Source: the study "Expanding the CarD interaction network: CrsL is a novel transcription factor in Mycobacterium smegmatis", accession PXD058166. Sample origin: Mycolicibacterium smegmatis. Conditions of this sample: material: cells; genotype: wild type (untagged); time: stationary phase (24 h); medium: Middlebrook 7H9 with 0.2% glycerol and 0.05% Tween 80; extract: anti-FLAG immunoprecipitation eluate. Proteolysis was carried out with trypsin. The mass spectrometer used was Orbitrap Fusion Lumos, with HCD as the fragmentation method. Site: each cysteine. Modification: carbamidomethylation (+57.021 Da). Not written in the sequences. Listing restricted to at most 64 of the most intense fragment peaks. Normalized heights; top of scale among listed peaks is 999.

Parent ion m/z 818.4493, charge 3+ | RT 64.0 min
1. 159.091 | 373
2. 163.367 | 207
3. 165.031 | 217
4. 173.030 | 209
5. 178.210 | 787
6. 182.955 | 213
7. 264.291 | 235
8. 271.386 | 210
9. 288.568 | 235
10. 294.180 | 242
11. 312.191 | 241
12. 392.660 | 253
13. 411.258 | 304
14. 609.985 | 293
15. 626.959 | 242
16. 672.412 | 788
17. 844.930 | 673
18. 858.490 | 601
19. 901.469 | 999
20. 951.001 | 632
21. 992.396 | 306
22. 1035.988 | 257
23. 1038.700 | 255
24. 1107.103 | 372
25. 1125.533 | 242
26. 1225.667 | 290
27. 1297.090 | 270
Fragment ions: immonium W 159.091; LPT-18 internal 294.180; LPT internal 312.191; PTLV internal 411.258; y6 672.412; y15(2+) 844.930; y7 858.490; y16(2+) 901.469; y17(2+) 951.001
Best match: AGLPTLVLSMDANQALWGAQIKR (60%) / another sequence or form (40%)
Neutral mass: 2452.326 Da